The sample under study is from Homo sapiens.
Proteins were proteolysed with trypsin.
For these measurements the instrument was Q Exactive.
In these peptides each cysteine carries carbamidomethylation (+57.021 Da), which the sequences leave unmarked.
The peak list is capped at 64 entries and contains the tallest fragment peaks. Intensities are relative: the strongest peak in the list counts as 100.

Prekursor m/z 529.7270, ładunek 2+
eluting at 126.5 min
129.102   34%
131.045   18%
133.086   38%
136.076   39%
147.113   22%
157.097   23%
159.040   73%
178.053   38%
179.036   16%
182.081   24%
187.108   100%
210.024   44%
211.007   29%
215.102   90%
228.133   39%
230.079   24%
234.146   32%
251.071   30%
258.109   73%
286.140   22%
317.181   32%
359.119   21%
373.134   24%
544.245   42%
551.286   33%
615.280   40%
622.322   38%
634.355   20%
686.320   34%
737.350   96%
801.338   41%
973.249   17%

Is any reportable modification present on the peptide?
Yes, the peptide bears carbamylation on the N-terminus and oxidation on M7.

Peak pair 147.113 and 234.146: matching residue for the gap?
They sit 87.033 apart, and that matches serine (S) (residue mass 87.032).

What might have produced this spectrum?
- (carb)-DVDAAYM(ox)SK | 0.85

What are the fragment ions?
y7-CH4SO at 737.350 | b2 at 258.109 | b1 at 159.040 | y4 at 544.245 | y7 at 801.338 | y5 at 615.280 | imm. Y at 136.076 | y6-CH4SO at 622.322 | y1-H2O at 129.102 | y6 at 686.320 | y5-CH4SO at 551.286 | y2 at 234.146 | y3-CH4SO at 317.181 | b3 at 373.134 | internal-VDA at 286.140 | y1 at 147.113 | a1 at 131.045

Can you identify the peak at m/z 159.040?
That peak, m/z 159.040, is b1: the first residue (D), charge 1+.

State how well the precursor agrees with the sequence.
We calculate m/z 529.7266, so the error is +0.8 ppm.